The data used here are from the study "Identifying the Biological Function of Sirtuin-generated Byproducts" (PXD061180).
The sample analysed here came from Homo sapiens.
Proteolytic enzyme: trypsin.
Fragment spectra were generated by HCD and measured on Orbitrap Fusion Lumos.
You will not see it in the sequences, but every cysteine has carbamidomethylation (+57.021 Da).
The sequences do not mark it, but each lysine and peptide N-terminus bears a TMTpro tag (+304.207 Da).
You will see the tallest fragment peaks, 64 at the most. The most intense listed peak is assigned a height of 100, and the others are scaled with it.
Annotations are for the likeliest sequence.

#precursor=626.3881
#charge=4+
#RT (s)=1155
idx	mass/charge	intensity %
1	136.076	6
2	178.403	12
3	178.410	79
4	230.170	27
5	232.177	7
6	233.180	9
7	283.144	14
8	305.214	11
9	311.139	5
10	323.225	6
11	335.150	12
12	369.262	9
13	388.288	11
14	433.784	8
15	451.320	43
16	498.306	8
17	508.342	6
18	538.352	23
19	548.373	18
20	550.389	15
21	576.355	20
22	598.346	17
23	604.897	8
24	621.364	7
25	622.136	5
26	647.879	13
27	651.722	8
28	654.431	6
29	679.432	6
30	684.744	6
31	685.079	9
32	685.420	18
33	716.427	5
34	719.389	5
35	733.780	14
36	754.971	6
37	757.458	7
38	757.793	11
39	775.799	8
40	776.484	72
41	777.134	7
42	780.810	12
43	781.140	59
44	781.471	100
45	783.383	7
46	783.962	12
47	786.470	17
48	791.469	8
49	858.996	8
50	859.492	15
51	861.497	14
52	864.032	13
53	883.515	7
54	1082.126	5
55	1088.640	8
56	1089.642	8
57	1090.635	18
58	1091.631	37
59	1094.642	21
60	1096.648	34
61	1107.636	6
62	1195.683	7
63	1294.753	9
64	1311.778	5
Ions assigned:
451.320 → y_1 +K
550.389 → y_2 +V
679.432 → y_3 +E
776.484 → y_4 +P
604.897 → y_5 2+ +K
654.431 → y_6 2+ +V
883.515 → y_10 2+
369.262 → b_1 2+ +K
433.784 → b_2 2+ +E
498.306 → b_3 2+ +E
1195.683 → b_5 +AE
598.346 → b_5 2+
1294.753 → b_6 +V
647.879 → b_6 2+
864.032 → b_7 2+ +K
576.355 → b_7 3+
651.722 → b_9 3+ +PE
684.744 → b_10 3+ +V
622.136 → parent-NH3 4+
305.214 → tag ion
685.079 → b_10 3+ iso1
685.420 → b_10 3+ iso2
Peptide call: KEEAEVKPEVK
Certainty: 99%
Alternatives: nothing close
Modified residues: only the fixed ones
Elemental formula: C88[13C]28H196N18[15N]8O32
Monoisotopic mass: 2501.5211 Da
Share of listed intensity explained: 31%
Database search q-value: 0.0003
From protein: Eukaryotic translation initiation factor 3 subunit J (EIF3J, O75822)
Precursor neutral mass: 2501.523 Da